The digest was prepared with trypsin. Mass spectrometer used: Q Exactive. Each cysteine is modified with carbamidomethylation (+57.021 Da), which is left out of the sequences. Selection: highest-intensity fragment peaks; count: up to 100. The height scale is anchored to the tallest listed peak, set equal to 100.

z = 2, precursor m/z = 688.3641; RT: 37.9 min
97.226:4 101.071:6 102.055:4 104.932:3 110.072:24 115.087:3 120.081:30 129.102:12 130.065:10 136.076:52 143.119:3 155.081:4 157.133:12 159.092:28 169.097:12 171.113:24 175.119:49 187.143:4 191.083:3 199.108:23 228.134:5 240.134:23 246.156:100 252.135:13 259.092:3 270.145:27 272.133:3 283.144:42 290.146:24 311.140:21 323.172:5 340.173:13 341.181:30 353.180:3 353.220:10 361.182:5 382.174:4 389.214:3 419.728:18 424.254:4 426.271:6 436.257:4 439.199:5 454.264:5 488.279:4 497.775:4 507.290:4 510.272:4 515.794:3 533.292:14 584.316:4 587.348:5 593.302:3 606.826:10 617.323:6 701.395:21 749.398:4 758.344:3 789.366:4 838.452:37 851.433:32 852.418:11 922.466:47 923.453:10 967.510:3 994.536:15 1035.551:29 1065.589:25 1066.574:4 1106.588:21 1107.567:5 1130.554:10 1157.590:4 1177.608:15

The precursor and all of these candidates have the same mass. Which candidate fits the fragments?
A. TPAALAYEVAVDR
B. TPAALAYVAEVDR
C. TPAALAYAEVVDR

TPAALAYAEVVDR, listed as C. Matched b and y fragment ions: 12 for A, 12 for B and 14 for C.

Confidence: 99%
Labelled peaks: 102.055 = Imm-E, 136.076 = Imm-Y, 169.097 = int. PA, 171.113 = a(2)+, 175.119 = y(1)+, 199.108 = b(2)+, 240.134 = int. PAA, 252.135 = b(3)-H2O+, 270.145 = b(3)+, 272.133 = y(2)-H2O+, 290.146 = y(2)+, 323.172 = b(4)-H2O+, 341.181 = b(4)+, 353.220 = int. PAAL, 389.214 = y(3)+, 424.254 = int. PAALA, 426.271 = a(5)+, 436.257 = b(5)-H2O+, 454.264 = b(5)+, 488.279 = y(4)+, 507.290 = b(6)-H2O+, 617.323 = y(5)+, 851.433 = y(7)+, 922.466 = y(8)+, 1035.551 = y(9)+, 1106.588 = y(10)+, 1177.608 = y(11)+